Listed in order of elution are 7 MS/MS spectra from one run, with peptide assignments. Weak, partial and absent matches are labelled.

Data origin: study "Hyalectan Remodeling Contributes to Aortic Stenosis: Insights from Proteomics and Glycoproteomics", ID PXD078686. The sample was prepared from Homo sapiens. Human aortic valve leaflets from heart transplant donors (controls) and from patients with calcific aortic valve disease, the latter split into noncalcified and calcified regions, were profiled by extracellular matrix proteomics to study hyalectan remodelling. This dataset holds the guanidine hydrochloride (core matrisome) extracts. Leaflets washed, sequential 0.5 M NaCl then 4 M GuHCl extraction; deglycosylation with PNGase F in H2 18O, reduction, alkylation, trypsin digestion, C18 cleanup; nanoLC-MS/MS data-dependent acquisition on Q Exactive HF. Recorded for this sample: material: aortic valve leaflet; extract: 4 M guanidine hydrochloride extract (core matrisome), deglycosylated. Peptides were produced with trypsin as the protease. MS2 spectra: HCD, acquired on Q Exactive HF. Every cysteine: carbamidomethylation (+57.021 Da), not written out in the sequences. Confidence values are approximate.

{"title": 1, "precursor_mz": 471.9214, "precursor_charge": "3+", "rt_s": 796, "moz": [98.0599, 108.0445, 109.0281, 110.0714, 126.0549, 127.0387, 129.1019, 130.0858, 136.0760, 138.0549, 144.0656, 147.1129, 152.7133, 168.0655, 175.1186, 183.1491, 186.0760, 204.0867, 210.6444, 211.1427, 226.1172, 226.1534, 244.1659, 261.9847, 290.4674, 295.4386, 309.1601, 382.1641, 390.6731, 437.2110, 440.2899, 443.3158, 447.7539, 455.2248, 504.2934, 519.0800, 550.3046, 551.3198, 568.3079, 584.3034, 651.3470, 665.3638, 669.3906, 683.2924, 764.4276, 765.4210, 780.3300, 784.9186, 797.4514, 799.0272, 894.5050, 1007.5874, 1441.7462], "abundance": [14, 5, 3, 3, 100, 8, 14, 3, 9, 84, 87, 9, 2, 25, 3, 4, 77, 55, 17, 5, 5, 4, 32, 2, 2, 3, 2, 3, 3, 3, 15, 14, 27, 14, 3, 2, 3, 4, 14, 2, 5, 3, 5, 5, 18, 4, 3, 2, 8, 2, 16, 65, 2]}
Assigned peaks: 147.11 [y1 +K]; 244.17 [y2 +P]; 440.29 [y4 +PV]; 669.39 [y6 +TQ]; 797.45 [y7 +Q]; 894.51 [y8 +P]; 447.75 [y8 2+]; 211.14 [b2 +IP]; 568.31 [b5 +QTQ]; 665.36 [b6 +P]; 764.43 [b7 +V]; 129.10 [y1-H2O]; 130.09 [y1-NH3]; 226.15 [y2-H2O]; 551.32 [y5-NH3]; 550.30 [b5-H2O]; 183.15 [a2]; 138.05 [HexNAc fragment oxonium]; 144.07 [HexNAc fragment oxonium]; 168.07 [HexNAc-2H2O oxonium]; 186.08 [HexNAc-H2O oxonium]; 204.09 [HexNAc oxonium]; 504.29 [Y0 2+]; 1007.59 [Y0]; 226.12 [internal PQ]; 455.22 [internal PQTQ]; 651.35 [internal PQTQPV]
Assignment: IPQT(O-HexNAc2)QPVPK [0.90]
Molecular formula: C62H104N14O23; Calculated monoisotopic mass: 1412.7399 Da; Observed mass: 1412.742 Da

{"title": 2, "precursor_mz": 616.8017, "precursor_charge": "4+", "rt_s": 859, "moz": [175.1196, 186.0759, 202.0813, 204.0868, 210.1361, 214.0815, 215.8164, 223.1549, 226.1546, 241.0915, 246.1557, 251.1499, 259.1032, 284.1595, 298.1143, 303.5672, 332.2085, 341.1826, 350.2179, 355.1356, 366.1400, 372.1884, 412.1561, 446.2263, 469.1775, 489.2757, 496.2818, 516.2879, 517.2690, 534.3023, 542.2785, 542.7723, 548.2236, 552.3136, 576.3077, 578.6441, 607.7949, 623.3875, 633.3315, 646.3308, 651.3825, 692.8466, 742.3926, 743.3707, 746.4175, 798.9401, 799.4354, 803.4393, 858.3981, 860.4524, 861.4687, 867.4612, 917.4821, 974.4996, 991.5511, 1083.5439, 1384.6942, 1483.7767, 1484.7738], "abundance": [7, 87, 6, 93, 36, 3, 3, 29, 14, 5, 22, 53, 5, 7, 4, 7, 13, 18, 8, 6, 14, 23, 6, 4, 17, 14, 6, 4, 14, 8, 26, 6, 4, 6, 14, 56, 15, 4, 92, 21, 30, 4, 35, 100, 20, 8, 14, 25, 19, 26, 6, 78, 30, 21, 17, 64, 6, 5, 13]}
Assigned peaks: 175.12 [y1 +R]; 246.16 [y2 +A]; 517.27 [y5 +AAE]; 743.37 [y7 +PE]; 372.19 [y7 2+]; 858.40 [y8 +D]; 1083.54 [y10 +PK]; 542.28 [y10 2+]; 1384.69 [y13 +TTV]; 692.85 [y13 2+]; 1483.78 [y14 +V]; 742.39 [y14 2+]; 798.94 [y15 2+ +L]; 251.15 [b2 +HL]; 350.22 [b3 +V]; 552.31 [b5 +TT]; 651.38 [b6 +V]; 991.55 [b9 +PKD]; 496.28 [b9 2+]; 633.33 [y12-H2O 2+]; 332.21 [b3-H2O]; 534.30 [b5-H2O]; 223.15 [a2]; 623.39 [a6]; 186.08 [HexNAc-H2O oxonium]; 204.09 [HexNAc oxonium]; 366.14 [HexHexNAc oxonium]; 578.64 [Y0 3+]; 646.33 [Y1 3+]; 867.46 [Y0 2+]; 226.15 [internal PK]; 341.18 [internal PKD]; 799.44 [y15 2+ 13C]
Assignment: HLVTTVPKDPEAAEAR plus O-linked sugar of composition HexNAc2Hex2 (+730.264 Da), site not determined [0.90]
Observed mass: 2463.178 Da

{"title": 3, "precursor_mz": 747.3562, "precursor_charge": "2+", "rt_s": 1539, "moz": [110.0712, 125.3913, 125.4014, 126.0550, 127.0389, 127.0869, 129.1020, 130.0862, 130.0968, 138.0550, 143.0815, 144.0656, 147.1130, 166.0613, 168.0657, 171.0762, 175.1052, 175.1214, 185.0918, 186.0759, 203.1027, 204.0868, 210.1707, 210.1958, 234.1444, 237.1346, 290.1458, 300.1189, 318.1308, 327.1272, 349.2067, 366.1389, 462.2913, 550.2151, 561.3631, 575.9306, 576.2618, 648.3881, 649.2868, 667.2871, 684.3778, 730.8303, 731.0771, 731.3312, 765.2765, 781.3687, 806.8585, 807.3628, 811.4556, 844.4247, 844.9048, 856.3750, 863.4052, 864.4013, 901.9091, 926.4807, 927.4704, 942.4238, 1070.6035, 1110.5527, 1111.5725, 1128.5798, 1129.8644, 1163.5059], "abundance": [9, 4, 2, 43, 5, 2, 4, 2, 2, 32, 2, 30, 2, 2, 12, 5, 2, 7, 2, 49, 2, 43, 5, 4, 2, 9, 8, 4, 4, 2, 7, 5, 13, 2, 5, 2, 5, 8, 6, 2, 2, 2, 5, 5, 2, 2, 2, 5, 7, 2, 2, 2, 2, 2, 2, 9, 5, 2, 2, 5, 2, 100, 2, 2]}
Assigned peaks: 147.11 [y1 +K]; 349.21 [y3 +TT]; 462.29 [y4 +L]; 561.36 [y5 +V]; 648.39 [y6 +S]; 811.46 [y7 +Y]; 926.48 [y8 +D]; 203.10 [b2 +TT]; 318.13 [b3 +D]; 667.29 [b6 +YSV]; 129.10 [y1-H2O]; 130.09 [y1-NH3]; 185.09 [b2-H2O]; 300.12 [b3-H2O]; 550.22 [b5-H2O]; 649.29 [b6-H2O]; 863.41 [b8-H2O]; 175.11 [a2]; 138.06 [HexNAc fragment oxonium]; 144.07 [HexNAc fragment oxonium]; 168.07 [HexNAc-2H2O oxonium]; 186.08 [HexNAc-H2O oxonium]; 204.09 [HexNAc oxonium]; 366.14 [HexHexNAc oxonium]; 1128.58 [Y0]; 864.40 [b8-H2O 13C]
Assignment: TTDYSVLTTK with O-linked sugar of composition HexNAc1Hex1 (+365.132 Da) (unlocalised) [0.90]
Observed mass: 1492.698 Da

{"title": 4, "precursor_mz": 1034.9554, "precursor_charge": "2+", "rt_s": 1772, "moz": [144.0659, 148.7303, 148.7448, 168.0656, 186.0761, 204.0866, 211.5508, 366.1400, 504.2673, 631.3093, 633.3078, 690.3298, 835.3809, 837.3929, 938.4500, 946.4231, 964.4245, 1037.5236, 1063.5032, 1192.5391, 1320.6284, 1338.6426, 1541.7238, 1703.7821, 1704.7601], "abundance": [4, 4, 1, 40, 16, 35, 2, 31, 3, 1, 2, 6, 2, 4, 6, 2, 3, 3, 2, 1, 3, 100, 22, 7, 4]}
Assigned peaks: 504.27 [y4]; 633.31 [y5 +E]; 690.33 [y6 +G]; 837.39 [y7 +F]; 938.45 [y8 +T]; 1037.52 [y9 +V]; 835.38 [b8]; 964.42 [b9 +E]; 1063.50 [b10 +V]; 1192.54 [b11 +E]; 631.31 [b6-H2O]; 946.42 [b9-H2O]; 144.07 [HexNAc fragment oxonium]; 168.07 [HexNAc-2H2O oxonium]; 186.08 [HexNAc-H2O oxonium]; 204.09 [HexNAc oxonium]; 366.14 [HexHexNAc oxonium]; 1338.64 [Y0]; 1541.72 [Y1]
Assignment: ATEVTFGEEVEK with O-linked sugar of composition HexNAc2Hex2 (+730.264 Da); the site is not settled [0.90]
Observed mass: 2067.896 Da

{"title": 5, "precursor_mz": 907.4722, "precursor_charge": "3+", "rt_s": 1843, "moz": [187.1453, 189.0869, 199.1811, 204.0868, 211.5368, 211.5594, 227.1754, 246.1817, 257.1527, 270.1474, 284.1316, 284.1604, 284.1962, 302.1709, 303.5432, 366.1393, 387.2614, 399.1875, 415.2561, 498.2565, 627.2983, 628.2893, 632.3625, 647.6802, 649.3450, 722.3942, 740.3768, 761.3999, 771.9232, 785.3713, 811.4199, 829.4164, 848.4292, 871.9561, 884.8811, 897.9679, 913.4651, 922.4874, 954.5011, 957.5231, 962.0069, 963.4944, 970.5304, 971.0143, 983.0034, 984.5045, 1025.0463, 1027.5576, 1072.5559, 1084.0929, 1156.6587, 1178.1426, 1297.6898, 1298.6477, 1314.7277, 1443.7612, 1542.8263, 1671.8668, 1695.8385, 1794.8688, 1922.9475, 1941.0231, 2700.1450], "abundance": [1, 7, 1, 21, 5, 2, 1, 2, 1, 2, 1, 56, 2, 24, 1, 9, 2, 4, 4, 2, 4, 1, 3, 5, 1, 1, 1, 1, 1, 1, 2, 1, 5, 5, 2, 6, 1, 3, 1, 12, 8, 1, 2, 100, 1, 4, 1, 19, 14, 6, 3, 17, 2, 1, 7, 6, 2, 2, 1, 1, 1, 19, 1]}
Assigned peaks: 246.18 [y2 +VK]; 632.36 [y5 +KEE]; 761.40 [y6 +E]; 957.52 [y8 +PV]; 1156.66 [y10 +KA]; 1314.73 [y12 +GT]; 1443.76 [y13 +E]; 722.39 [y13 2+]; 1542.83 [y14 +V]; 771.92 [y14 2+]; 1671.87 [y15 +E]; 871.96 [y16 2+ +A]; 922.49 [y17 2+ +T]; 1941.02 [y18 +P]; 971.01 [y18 2+]; 1027.56 [y19 2+ +L]; 1084.09 [y20 2+ +I]; 189.09 [b2 +ST]; 302.17 [b3 +I]; 415.26 [b4 +L]; 1297.69 [y12-NH3]; 962.01 [y18-H2O 2+]; 284.16 [b3-H2O]; 387.26 [a4]; 204.09 [HexNAc oxonium]; 366.14 [HexHexNAc oxonium]; 1178.14 [Y0 2+]; 199.18 [internal IL-CO]; 227.18 [internal IL]; 270.15 [internal PTA]; 399.19 [internal PTAE]; 498.26 [internal PTAEV]; 627.30 [internal PTAEVE]
Assignment: STILPTAEVEGTKAPVEKEEVK + O-linked sugar of composition HexNAc1Hex1 (+365.132 Da) (site open) [0.90]
Observed mass: 2719.395 Da

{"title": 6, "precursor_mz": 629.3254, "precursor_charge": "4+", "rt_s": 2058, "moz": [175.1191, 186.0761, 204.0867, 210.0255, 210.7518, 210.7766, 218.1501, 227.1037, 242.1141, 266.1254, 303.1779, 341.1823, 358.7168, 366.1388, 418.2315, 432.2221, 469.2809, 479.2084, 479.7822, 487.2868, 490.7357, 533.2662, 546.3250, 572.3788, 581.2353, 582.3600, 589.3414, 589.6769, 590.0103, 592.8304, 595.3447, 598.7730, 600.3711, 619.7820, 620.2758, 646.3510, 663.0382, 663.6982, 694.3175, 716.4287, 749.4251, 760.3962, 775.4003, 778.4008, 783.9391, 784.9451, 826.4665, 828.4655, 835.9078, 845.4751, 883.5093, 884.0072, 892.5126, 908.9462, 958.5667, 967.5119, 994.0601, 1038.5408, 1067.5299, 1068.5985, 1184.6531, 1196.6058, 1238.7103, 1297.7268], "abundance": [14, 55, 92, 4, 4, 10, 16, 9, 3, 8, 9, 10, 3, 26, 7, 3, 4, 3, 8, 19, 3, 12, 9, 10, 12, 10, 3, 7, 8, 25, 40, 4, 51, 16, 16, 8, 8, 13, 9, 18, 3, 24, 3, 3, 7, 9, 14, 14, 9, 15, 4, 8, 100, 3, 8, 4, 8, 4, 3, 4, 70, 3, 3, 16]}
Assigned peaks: 218.15 [y2 +AK]; 418.23 [y4 +AE]; 546.33 [y5 +K]; 716.43 [y7 +GI]; 358.72 [y7 2+]; 845.48 [y8 +E]; 958.57 [y9 +I]; 479.78 [y9 2+]; 1184.65 [y11 +PE]; 592.83 [y11 2+]; 1297.73 [y12 +I]; 749.43 [y14 2+ +TV]; 784.95 [y15 2+ +A]; 828.47 [y16 2+ +S]; 487.29 [b5]; 600.37 [b6 +I]; 826.47 [b8 +PE]; 1068.60 [b10 +IE]; 1238.71 [b12 +GI]; 783.94 [b15 2+ +KAE]; 469.28 [b5-H2O]; 582.36 [b6-H2O]; 572.38 [a6]; 186.08 [HexNAc-H2O oxonium]; 204.09 [HexNAc oxonium]; 366.14 [HexHexNAc oxonium]; 595.34 [Y0 3+]; 663.04 [Y1 3+]; 892.51 [Y0 2+]; 994.06 [Y1 2+]; 227.10 [internal PE]
Assignment: KSATVIPEIEGIKAEAK with O-linked sugar of composition HexNAc2Hex2 (+730.264 Da) (unlocalised) [0.90]
Observed mass: 2513.272 Da

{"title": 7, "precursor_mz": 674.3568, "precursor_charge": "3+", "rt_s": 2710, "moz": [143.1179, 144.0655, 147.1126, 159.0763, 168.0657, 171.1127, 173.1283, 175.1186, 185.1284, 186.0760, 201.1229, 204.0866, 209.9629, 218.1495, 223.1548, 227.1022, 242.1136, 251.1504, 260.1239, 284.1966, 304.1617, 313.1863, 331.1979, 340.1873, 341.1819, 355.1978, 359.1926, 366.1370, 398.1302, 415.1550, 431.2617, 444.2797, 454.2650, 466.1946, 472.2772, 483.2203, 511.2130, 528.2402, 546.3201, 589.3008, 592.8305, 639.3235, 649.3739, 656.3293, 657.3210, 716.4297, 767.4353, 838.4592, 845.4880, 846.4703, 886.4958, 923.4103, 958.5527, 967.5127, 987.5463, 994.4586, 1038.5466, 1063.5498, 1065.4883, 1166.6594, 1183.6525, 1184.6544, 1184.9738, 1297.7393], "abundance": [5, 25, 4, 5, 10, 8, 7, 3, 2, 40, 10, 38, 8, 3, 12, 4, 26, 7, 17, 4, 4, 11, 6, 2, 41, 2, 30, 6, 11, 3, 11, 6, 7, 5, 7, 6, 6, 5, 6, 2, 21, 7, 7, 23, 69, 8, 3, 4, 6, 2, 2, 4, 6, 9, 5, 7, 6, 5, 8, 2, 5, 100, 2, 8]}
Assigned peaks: no assignments
Assignment: none found
Observed mass: 2020.049 Da